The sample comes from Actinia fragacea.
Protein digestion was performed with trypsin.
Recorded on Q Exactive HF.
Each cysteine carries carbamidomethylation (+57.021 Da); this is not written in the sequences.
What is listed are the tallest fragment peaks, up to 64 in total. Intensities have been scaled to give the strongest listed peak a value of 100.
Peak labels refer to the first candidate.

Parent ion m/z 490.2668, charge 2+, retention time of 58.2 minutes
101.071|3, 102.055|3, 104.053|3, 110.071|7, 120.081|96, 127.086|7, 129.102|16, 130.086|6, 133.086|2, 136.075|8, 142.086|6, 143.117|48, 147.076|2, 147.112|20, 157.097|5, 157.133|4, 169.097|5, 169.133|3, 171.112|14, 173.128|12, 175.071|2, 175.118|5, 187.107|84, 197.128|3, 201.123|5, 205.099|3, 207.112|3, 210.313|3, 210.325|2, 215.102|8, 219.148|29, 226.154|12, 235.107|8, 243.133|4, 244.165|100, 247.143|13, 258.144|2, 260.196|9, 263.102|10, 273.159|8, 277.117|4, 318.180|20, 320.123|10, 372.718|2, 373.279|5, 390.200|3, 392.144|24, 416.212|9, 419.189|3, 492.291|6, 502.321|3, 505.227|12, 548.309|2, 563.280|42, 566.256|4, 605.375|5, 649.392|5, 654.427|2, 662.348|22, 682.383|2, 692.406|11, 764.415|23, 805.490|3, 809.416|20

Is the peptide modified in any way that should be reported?
Nope.

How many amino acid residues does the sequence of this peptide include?
It contains 9 residues.

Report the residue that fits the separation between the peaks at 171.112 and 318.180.
Observed difference: 147.068. Matching residue: phenylalanine (F). Residue mass: 147.068.

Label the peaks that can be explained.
[(147.112, "y1"), (244.165, "y2"), (416.212, "y4"), (563.280, "y5"), (662.348, "y6"), (809.416, "y7"), (171.112, "b2"), (318.180, "b3"), (129.102, "y1-H2O"), (130.086, "y1-NH3"), (226.154, "y2-H2O"), (143.117, "a2"), (219.148, "FV-CO internal"), (247.143, "FV internal"), (320.123, "FGD internal"), (419.189, "VFGD internal"), (120.081, "F immonium")]

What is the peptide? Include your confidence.
  GLFVFGDPK (prob. 0.99)

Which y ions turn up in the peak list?
y1, y2, y4, y5, y6 and y7.

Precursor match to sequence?
Computed m/z 490.2660, giving +1.6 ppm error.